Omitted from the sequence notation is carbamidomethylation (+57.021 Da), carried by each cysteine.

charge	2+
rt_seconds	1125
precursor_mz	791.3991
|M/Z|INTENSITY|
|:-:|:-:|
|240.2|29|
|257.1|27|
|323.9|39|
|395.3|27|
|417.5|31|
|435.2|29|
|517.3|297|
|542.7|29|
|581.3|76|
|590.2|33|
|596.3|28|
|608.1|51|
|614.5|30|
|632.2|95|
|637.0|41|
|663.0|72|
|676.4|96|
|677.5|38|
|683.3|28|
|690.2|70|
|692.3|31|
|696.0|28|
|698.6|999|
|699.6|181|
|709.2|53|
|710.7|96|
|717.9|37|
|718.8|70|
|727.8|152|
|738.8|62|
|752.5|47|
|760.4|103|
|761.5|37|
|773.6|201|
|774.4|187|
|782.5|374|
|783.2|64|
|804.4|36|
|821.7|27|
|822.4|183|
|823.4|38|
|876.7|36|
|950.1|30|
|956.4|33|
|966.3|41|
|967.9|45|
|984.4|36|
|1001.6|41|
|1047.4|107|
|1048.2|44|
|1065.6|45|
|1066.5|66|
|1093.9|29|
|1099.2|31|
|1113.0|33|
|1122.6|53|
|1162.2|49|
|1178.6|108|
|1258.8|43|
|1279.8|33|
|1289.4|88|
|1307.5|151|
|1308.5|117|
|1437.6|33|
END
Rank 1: ADHEQQIKDLEQK (confident)
Monoisotopic mass: 1580.7794 Da
Mass error: +2.7 ppm
Cleavages seen: 9 of 12
Protein: Mitotic spindle assembly checkpoint protein MAD1 (MAD1L1, Q9Y6D9)
Measured neutral mass: 1580.784 Da
Residues the ladder does not order: A1-D2, E4-Q5, Q12-K13
Annotated peaks: 517.3 is y4; 632.2 is y5; 760.4 is y6; 1001.6 is y8; 1258.8 is y10; 698.6 is y11²⁺; 581.3 is b5; 709.2 is b6; 822.4 is b7; 1065.6 is b9; 1178.6 is b10; 1307.5 is b11; 257.1 is y2-H2O; 435.2 is b4-H2O; 692.3 is b6-NH3; 804.4 is b7-H2O; 1047.4 is b9-H2O; 782.5 is precursor-H2O²⁺; 761.5 is y6 13C; 823.4 is b7 13C; 1308.5 is b11 13C

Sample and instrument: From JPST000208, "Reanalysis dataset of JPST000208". Derived from Homo sapiens. Recorded for this sample: material: cultured cells; health: colorectal cancer; mixed cell lines: SW480 (non-metastatic) and SW620 (metastatic). Protein digestion was performed with trypsin. Analysis was carried out on LTQ Orbitrap Velos. Fragment m/z values are accurate only to about 0.5.